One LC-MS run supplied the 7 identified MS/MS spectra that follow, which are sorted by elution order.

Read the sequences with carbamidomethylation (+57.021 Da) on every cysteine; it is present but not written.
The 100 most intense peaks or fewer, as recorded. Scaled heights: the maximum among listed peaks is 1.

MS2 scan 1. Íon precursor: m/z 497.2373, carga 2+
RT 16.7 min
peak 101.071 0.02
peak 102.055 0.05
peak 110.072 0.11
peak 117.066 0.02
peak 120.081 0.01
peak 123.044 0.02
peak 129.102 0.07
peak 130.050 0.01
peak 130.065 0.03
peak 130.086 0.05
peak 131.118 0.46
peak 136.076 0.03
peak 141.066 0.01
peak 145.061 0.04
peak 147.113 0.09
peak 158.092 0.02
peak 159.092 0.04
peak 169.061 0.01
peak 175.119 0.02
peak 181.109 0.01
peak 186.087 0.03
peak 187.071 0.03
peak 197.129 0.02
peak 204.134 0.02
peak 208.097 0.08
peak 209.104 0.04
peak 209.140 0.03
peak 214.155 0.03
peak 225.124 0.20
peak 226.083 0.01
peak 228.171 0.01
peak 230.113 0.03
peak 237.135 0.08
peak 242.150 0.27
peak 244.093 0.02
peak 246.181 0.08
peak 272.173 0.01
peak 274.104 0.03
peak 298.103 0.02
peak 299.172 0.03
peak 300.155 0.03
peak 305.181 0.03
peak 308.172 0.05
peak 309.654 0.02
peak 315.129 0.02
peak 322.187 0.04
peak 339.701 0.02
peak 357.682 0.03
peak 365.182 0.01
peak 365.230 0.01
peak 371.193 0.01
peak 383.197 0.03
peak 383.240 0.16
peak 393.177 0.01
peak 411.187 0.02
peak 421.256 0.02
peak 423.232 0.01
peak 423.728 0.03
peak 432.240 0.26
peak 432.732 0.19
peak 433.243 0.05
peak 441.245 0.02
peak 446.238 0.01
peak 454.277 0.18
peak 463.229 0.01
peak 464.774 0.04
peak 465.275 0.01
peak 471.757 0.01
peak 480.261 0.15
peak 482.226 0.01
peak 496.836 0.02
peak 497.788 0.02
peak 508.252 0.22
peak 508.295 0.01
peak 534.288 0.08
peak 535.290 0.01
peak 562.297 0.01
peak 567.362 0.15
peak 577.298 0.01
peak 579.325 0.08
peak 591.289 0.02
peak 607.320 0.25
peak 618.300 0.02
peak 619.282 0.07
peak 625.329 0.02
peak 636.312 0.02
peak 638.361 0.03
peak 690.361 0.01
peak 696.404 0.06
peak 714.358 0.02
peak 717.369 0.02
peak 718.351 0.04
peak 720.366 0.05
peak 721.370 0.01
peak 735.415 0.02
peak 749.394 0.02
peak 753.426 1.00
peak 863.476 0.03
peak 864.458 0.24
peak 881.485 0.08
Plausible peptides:
1. SGEWTGATGK, strong, 90%
Precursor mass error: +3.7 ppm
Bond coverage: 6 of 9
Protein's organism: Mycobacterium tuberculosis
Identified fragments: 147.113 (y1), 204.134 (y2), 305.181 (y3), 534.288 (y6), 720.366 (y7), 145.061 (b2), 274.104 (b3), 129.102 (y1-18), 130.086 (y1-17), 117.066 (a2), 102.055 (imm. E), 159.092 (imm. W), 535.290 (y6 M+1), 721.370 (y7 M+1)
Further peaks fit a co-eluting peptide: LQGEIAHVK [z=2] - 242.150 (b2), 246.181 (y2), 299.172 (b3), 383.240 (y3), 454.277 (y4), 567.362 (y5), 696.404 (y6), 749.394 (b7), 753.426 (y7), 881.485 (y8)

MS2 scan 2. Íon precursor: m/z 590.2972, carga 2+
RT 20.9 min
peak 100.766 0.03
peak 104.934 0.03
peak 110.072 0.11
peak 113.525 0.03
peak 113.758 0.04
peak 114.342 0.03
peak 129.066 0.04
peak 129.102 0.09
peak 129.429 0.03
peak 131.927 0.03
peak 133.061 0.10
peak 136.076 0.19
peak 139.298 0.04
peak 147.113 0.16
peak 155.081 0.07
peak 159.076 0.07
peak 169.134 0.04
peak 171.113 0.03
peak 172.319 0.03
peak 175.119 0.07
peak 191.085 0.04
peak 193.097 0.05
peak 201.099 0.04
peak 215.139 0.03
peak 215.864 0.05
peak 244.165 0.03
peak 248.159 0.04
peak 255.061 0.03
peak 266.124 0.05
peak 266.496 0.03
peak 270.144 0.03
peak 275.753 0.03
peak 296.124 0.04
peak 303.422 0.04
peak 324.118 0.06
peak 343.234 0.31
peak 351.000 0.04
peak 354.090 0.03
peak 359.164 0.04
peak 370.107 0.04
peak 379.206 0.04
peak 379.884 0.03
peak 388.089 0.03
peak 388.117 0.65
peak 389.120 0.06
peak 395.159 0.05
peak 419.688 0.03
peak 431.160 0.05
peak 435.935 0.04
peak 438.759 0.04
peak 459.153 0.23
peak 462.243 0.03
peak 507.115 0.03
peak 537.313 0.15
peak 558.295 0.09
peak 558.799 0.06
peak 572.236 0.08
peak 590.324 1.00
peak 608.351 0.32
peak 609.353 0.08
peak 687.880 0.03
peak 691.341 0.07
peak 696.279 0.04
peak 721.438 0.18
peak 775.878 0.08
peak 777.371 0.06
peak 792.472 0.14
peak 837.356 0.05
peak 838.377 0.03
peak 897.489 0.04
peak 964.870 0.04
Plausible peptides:
1. [Gln->pyro-Glu]-QEM[Oxidation]ALAGHPVK, very strong, 99%
Precursor mass error: +3.8 ppm
Bond coverage: 6 of 10
Protein's organism: Mycobacterium tuberculosis
Identified fragments: 147.113 (y1), 343.234 (y3), 537.313 (y5), 608.351 (y6), 721.438 (y7), 792.472 (y8), 388.117 (b3), 459.153 (b4), 572.236 (b5), 837.356 (b8), 129.102 (y1-18), 324.118 (b3-64), 370.107 (b3-18), 395.159 (b4-64), 431.160 (a4), 558.295 (parent-64(2+)), 129.066 (internal-AG), 266.124 (internal-AGH), 379.206 (internal-LAGH), 110.072 (imm. H), 389.120 (b3 M+1), 558.799 (parent-64(2+) M+1), 609.353 (y6 M+1)

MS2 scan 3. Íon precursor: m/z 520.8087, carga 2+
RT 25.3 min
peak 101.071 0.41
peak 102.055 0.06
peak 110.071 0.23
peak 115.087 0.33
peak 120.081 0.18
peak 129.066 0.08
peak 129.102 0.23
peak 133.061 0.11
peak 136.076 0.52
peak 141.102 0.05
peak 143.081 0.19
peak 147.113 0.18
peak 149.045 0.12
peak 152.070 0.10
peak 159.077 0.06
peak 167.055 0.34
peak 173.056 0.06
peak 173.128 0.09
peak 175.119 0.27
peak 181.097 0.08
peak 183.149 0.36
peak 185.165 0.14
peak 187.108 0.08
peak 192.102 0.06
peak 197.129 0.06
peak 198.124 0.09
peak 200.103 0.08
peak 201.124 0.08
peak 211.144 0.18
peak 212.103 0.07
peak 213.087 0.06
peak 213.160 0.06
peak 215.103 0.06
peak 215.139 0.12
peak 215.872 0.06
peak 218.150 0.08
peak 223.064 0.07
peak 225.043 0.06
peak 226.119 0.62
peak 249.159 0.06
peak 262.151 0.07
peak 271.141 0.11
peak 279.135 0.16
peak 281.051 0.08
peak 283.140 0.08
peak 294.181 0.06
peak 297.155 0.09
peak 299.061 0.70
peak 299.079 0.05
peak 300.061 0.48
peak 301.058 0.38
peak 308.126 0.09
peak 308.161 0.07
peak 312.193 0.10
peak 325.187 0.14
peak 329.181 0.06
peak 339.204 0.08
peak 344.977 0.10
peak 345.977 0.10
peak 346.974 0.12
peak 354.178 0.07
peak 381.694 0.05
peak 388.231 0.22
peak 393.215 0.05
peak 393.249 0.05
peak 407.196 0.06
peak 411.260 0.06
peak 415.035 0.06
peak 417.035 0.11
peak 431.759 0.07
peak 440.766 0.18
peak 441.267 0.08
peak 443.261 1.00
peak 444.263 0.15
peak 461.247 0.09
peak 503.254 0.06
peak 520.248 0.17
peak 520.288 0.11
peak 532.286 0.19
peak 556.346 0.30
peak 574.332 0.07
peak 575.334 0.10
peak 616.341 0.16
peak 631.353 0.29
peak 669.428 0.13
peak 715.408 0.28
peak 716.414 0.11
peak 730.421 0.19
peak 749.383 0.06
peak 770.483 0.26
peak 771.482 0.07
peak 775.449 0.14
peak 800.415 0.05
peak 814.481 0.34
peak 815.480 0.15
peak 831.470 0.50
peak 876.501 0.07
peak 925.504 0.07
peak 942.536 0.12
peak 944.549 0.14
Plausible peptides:
1. AAQTLLPQAK, very strong, 99%
Precursor mass error: +0.2 ppm
Bond coverage: 7 of 9
Protein's organism: Mycobacterium tuberculosis
Identified fragments: 147.113 (y1), 218.150 (y2), 443.261 (y4), 556.346 (y5), 669.428 (y6), 770.483 (y7), 143.081 (b2), 271.141 (b3), 129.102 (y1-18), 201.124 (y2-17), 329.181 (y3-17), 440.766 (y8-18(2+)), 354.178 (b4-18), 876.501 (b9-18), 115.087 (a2), 297.155 (internal-PQA), 339.204 (internal-LPQ), 101.071 (imm. Q), 441.267 (y8-18(2+) M+1), 444.263 (y4 M+1), 771.482 (y7 M+1)

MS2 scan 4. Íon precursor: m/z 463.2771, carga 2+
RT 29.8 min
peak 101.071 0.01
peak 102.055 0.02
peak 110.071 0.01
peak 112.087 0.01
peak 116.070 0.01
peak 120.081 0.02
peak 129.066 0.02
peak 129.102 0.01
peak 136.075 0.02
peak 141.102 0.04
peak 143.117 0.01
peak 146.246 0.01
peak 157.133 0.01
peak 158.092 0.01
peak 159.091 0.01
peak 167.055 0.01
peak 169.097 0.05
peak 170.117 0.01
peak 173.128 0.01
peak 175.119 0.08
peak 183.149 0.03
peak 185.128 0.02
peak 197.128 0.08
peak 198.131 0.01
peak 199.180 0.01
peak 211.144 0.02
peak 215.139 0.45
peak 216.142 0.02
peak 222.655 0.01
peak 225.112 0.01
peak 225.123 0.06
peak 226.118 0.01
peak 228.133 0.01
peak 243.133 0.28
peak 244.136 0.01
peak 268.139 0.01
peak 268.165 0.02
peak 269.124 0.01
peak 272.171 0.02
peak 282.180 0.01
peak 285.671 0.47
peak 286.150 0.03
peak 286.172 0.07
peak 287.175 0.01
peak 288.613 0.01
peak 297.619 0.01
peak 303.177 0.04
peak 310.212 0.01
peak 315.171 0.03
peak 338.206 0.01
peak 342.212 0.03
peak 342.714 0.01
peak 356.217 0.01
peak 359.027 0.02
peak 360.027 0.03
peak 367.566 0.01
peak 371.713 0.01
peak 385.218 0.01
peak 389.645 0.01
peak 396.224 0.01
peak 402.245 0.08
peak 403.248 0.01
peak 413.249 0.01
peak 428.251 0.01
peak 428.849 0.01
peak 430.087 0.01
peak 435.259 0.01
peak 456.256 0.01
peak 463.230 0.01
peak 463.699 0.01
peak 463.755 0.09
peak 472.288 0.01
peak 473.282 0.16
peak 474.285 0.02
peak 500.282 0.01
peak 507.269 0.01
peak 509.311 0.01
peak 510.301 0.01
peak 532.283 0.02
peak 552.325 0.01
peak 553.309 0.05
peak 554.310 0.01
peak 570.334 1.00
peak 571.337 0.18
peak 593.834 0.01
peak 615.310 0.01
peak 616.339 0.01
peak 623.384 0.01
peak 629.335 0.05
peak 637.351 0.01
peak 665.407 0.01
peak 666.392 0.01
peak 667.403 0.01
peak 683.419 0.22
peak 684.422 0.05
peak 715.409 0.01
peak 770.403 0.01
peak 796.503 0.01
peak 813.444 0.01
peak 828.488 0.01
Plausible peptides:
1. EILPAVQR, very strong, 99%
Precursor mass error: +0.4 ppm
Bond coverage: 7 of 7
Protein's organism: Mycobacterium tuberculosis
Identified fragments: 175.119 (y1), 303.177 (y2), 402.245 (y3), 473.282 (y4), 570.334 (y5), 285.671 (y5(2+)), 683.419 (y6), 342.212 (y6(2+)), 796.503 (y7), 243.133 (b2), 356.217 (b3), 158.092 (y1-17), 286.150 (y2-17), 385.218 (y3-17), 456.256 (y4-17), 553.309 (y5-17), 666.392 (y6-17), 225.123 (b2-18), 338.206 (b3-18), 435.259 (b4-18), 102.055 (a1), 215.139 (a2), 141.102 (internal-PA-28), 169.097 (internal-PA), 183.149 (internal-LP-28), 211.144 (internal-LP), 228.133 (internal-VQ), 268.165 (internal-PAV), 282.180 (internal-LPA), 396.224 (internal-PAVQ), 101.071 (imm. Q), 112.087 (imm. R-17), 216.142 (a2 M+1), 244.136 (b2 M+1), 286.172 (y5(2+) M+1), 342.714 (y6(2+) M+1), 403.248 (y3 M+1), 474.285 (y4 M+1), 554.310 (y5-17 M+1), 571.337 (y5 M+1), 684.422 (y6 M+1)

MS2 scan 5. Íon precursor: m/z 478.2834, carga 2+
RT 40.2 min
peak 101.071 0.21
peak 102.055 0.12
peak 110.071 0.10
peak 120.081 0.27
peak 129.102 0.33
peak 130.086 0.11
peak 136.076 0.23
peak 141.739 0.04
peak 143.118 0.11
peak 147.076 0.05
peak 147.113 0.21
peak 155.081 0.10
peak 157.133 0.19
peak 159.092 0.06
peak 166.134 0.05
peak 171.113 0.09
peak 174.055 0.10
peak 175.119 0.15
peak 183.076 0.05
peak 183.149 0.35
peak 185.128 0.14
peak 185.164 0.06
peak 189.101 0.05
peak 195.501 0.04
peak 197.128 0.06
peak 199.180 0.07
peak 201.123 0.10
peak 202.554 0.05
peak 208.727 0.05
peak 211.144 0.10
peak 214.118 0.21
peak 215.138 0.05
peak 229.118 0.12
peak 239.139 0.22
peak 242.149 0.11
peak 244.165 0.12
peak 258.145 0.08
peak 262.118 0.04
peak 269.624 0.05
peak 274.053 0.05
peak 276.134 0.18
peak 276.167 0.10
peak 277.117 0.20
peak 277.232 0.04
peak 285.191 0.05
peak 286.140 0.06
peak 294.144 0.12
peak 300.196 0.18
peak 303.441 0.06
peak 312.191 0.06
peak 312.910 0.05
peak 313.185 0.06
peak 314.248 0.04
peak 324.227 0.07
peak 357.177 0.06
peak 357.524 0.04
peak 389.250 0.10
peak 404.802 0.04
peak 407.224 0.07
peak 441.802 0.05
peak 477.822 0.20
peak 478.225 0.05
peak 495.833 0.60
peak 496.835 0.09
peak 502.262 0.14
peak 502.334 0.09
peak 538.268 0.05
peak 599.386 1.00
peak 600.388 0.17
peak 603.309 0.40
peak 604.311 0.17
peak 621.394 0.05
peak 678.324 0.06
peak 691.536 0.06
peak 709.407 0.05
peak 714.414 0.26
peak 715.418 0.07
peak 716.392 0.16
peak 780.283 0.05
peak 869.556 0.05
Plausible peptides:
1. AGIDPITLR, very strong, 98%
Precursor mass error: +2.5 ppm
Bond coverage: 5 of 8
Protein's organism: Mycobacterium tuberculosis
Identified fragments: 175.119 (y1), 389.250 (y3), 502.334 (y4), 599.386 (y5), 300.196 (y5(2+)), 714.414 (y6), 242.149 (b3), 357.177 (b4), 101.071 (a2), 286.140 (internal-GID), 312.191 (internal-PIT), 600.388 (y5 M+1), 715.418 (y6 M+1)

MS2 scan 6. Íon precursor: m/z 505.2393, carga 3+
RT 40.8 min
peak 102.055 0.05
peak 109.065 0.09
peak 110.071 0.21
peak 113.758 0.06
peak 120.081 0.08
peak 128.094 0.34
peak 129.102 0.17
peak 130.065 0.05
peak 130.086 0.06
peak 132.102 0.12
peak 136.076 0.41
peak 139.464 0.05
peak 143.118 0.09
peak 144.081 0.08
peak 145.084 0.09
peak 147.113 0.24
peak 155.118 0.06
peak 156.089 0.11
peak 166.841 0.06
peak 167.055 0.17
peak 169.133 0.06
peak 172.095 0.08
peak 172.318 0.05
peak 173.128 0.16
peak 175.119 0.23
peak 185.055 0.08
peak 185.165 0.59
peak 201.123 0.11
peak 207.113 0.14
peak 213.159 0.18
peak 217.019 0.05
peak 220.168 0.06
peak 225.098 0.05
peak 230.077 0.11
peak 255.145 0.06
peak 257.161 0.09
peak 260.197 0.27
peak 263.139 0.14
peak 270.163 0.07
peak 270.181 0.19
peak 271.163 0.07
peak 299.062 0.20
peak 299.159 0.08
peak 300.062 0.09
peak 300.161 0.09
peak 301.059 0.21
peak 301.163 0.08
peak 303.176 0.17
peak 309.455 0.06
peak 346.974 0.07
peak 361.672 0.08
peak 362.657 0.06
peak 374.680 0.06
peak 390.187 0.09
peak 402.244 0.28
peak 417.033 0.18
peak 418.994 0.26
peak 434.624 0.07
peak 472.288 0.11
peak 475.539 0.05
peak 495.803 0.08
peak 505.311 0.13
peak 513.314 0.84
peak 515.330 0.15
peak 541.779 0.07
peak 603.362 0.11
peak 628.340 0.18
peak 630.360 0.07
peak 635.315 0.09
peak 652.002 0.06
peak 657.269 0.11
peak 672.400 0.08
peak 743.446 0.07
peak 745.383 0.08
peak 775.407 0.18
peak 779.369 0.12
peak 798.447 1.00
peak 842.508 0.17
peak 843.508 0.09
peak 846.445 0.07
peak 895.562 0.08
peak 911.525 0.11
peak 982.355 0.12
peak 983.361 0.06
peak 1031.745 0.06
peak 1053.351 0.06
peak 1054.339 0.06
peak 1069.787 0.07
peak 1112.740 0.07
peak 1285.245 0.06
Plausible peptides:
1. DNMAHSLDDLVQR, strong, 90%
Precursor mass error: -2.0 ppm
Bond coverage: 8 of 12
Protein's organism: Mycobacterium tuberculosis
Identified fragments: 175.119 (y1), 303.176 (y2), 402.244 (y3), 515.330 (y4), 630.360 (y5), 745.383 (y6), 541.779 (y9(2+)), 230.077 (b2), 982.355 (b9-17), 110.071 (imm. H), 983.361 (b9-17 M+1)
Further peaks fit a co-eluting peptide: VLGIDPIQR [z=2] - 213.159 (b2), 270.181 (b3), 513.314 (y4), 628.340 (y5), 798.447 (y7), 911.525 (y8)

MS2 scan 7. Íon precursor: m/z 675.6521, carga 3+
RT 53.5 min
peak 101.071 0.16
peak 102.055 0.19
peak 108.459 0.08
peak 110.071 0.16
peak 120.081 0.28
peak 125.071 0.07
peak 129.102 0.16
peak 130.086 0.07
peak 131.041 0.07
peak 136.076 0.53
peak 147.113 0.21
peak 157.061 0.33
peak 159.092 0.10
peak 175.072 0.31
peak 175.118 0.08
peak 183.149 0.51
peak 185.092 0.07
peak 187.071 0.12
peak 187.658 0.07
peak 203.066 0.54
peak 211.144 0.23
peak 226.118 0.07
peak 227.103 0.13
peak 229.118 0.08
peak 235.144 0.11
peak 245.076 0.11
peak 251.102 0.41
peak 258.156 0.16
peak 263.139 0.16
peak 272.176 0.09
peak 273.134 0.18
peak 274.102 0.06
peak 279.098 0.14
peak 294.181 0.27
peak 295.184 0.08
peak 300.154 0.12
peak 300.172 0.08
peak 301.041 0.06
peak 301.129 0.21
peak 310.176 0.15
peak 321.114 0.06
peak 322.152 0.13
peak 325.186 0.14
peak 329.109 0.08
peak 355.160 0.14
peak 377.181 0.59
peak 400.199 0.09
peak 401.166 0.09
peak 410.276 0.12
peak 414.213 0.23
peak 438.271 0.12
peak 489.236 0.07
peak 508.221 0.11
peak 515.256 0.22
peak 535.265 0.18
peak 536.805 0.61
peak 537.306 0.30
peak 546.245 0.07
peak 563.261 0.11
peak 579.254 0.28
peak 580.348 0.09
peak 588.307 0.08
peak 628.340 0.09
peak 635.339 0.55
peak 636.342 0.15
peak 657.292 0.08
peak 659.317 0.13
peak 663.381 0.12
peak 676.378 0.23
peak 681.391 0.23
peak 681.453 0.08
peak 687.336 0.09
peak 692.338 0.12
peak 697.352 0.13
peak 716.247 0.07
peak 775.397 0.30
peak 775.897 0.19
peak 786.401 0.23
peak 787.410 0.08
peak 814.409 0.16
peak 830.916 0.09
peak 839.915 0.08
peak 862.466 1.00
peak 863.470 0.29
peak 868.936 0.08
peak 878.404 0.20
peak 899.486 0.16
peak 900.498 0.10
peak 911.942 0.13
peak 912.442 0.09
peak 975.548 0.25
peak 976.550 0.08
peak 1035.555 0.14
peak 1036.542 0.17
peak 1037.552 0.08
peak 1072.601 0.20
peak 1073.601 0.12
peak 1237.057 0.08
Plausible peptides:
1. SDSGEGVDELHIVYTEFK, very strong, 99%
Precursor mass error: -1.5 ppm
Bond coverage: 10 of 17
Protein's organism: Mycobacterium tuberculosis
Identified fragments: 147.113 (y1), 294.181 (y2), 687.336 (y5), 786.401 (y6), 899.486 (y7), 1036.542 (y8), 697.352 (y11(2+)), 775.397 (y13(2+)), 839.915 (y14(2+)), 911.942 (y16(2+)), 203.066 (b2), 129.102 (y1-18), 130.086 (y1-17), 830.916 (y14-18(2+)), 329.109 (b4-18), 175.072 (a2), 274.102 (internal-SGE), 401.166 (internal-EGVD), 102.055 (imm. E), 110.071 (imm. H), 120.081 (imm. F), 136.076 (imm. Y), 295.184 (y2 M+1), 775.897 (y13(2+) M+1), 787.410 (y6 M+1), 912.442 (y16(2+) M+1), 1037.552 (y8 M+1)
Further peaks fit a co-eluting peptide: DYPLGGIPVEYK [z=2] - 279.098 (b2), 310.176 (y2), 489.236 (b4), 635.339 (y5), 862.466 (y8), 975.548 (y9), 1072.601 (y10)

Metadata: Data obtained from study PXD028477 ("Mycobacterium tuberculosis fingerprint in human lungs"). Species listed for the study: Homo sapiens and Mycobacterium tuberculosis H37Rv. Recorded for this sample: material: exhaled breath condensate; extract: total protein, trypsin digest. Digestion: trypsin. The instrument used was Q Exactive HF-X.